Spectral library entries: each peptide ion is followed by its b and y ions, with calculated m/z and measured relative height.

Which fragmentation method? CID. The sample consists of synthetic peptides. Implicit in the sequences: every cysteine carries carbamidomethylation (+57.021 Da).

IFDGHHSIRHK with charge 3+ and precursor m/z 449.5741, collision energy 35
261.16 Th / 10 b2
376.19 Th / 2 b3
389.23 Th / 2 y6 2+
440.27 Th / 2 y3
486.27 Th / 11 y8 2+
543.78 Th / 100 y9 2+
553.36 Th / 3 y4
600.80 Th / 9 b10 2+
617.32 Th / 37 y10 2+
640.39 Th / 1 y5

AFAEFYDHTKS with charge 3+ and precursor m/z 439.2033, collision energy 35
219.11 Th / 51 b2
234.14 Th / 2 y2
236.63 Th / 2 y4 2+
290.15 Th / 7 b3
335.19 Th / 3 y3
419.19 Th / 4 b4
472.25 Th / 3 y4
541.73 Th / 26 b9 2+
549.25 Th / 100 y9 2+
587.28 Th / 3 y5
622.78 Th / 27 y10 2+
750.34 Th / 5 y6
897.41 Th / 8 y7

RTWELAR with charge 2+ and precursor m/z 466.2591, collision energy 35
175.12 Th / 57 y1
246.16 Th / 3 y2
258.16 Th / 3 b2
359.24 Th / 76 y3
379.20 Th / 1 b6 2+
444.24 Th / 42 b3
488.28 Th / 6 y4
573.28 Th / 94 b4
674.36 Th / 33 y5
686.36 Th / 42 b5
757.40 Th / 100 b6
775.41 Th / 58 y6

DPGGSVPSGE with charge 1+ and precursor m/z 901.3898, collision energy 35
327.13 Th / 4 b4
389.17 Th / 59 y4
414.16 Th / 4 b5
488.24 Th / 10 y5
513.23 Th / 100 b6
575.27 Th / 2 y6
610.28 Th / 3 b7
632.29 Th / 2 y7
689.31 Th / 13 y8
697.32 Th / 11 b8
754.34 Th / 13 b9
786.36 Th / 6 y9

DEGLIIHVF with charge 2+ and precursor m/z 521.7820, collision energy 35
166.09 Th / 11 y1
245.08 Th / 22 b2
265.15 Th / 6 y2
302.10 Th / 31 b3
314.69 Th / 1 y5 2+
389.71 Th / 2 b7 2+
399.75 Th / 2 y7 2+
402.21 Th / 27 y3
415.18 Th / 66 b4
439.24 Th / 17 b8 2+
464.27 Th / 4 y8 2+
515.30 Th / 39 y4
528.27 Th / 8 b5
628.38 Th / 100 y5
641.35 Th / 17 b6
741.47 Th / 6 y6
778.41 Th / 9 b7
798.49 Th / 51 y7
877.48 Th / 17 b8

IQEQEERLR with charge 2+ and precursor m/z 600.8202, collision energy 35
175.12 Th / 15 y1
242.15 Th / 39 b2
287.18 Th / 13 y4 2+
288.20 Th / 39 y2
351.70 Th / 3 y5 2+
371.19 Th / 14 b3
415.73 Th / 100 y6 2+
444.30 Th / 80 y3
457.22 Th / 3 b7 2+
480.25 Th / 42 y7 2+
499.25 Th / 17 b4
513.76 Th / 8 b8 2+
544.28 Th / 56 y8 2+
573.35 Th / 90 y4
628.29 Th / 15 b5
702.39 Th / 8 y5
757.34 Th / 6 b6
830.45 Th / 11 y6
913.44 Th / 37 b7
959.49 Th / 15 y7
1026.52 Th / 52 b8

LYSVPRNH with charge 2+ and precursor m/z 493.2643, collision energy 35
156.08 Th / 10 y1
262.14 Th / 8 y4 2+
270.12 Th / 1 y2
277.15 Th / 22 b2
311.67 Th / 3 y5 2+
355.19 Th / 22 y6 2+
358.71 Th / 1 b6 2+
364.19 Th / 15 b3
415.73 Th / 3 b7 2+
426.22 Th / 8 y3
436.72 Th / 16 y7 2+
463.26 Th / 5 b4
523.27 Th / 100 y4
622.34 Th / 11 y5
709.37 Th / 76 y6
716.41 Th / 1 b6
830.45 Th / 13 b7
872.44 Th / 3 y7

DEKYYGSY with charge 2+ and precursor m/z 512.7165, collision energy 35
182.08 Th / 58 y1
245.08 Th / 37 b2
268.62 Th / 1 b4 2+
269.11 Th / 20 y2
326.13 Th / 25 y3
350.15 Th / 2 b5 2+
373.17 Th / 9 b3
378.66 Th / 4 b6 2+
390.68 Th / 2 y6 2+
422.18 Th / 35 b7 2+
455.20 Th / 5 y7 2+
489.20 Th / 32 y4
536.24 Th / 20 b4
652.26 Th / 17 y5
699.30 Th / 53 b5
756.32 Th / 22 b6
780.36 Th / 100 y6
843.35 Th / 100 b7

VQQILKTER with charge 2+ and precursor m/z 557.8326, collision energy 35
175.12 Th / 73 y1
228.13 Th / 33 b2
356.19 Th / 40 b3
405.21 Th / 33 y3
444.27 Th / 40 y7 2+
469.28 Th / 20 b4
508.30 Th / 27 y8 2+
533.30 Th / 53 y4
582.36 Th / 13 b5
646.39 Th / 73 y5
759.47 Th / 53 y6
887.53 Th / 100 y7
940.55 Th / 13 b8

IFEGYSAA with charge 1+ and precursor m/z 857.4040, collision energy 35
390.20 Th / 5 b3
411.19 Th / 3 y4
447.22 Th / 5 b4
468.21 Th / 8 y5
597.25 Th / 23 y6
610.29 Th / 40 b5
697.32 Th / 33 b6
744.32 Th / 21 y7
768.36 Th / 100 b7

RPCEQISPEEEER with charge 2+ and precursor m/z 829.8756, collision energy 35
254.16 Th / 9 b2
304.16 Th / 82 y2
433.20 Th / 35 y3
438.19 Th / 3 y7 2+
484.73 Th / 9 b8 2+
543.23 Th / 32 b4
549.26 Th / 6 b9 2+
558.76 Th / 6 y9 2+
562.25 Th / 71 y4
613.78 Th / 6 b10 2+
671.29 Th / 15 b5
742.82 Th / 6 b12 2+
751.83 Th / 15 y12 2+
784.38 Th / 71 b6
788.34 Th / 26 y6
871.41 Th / 62 b7
875.37 Th / 26 y7
988.46 Th / 18 y8
1097.50 Th / 79 b9
1116.52 Th / 32 y9
1226.55 Th / 53 b10
1245.56 Th / 21 y10
1355.59 Th / 100 b11
1405.59 Th / 18 y11
1484.63 Th / 47 b12
1502.64 Th / 29 y12

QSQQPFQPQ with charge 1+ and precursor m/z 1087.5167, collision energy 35
472.22 Th / 2 b4
569.27 Th / 1 b5
616.31 Th / 17 y5
716.34 Th / 7 b6
744.37 Th / 3 y6
844.39 Th / 100 b7
872.43 Th / 46 y7
941.45 Th / 9 b8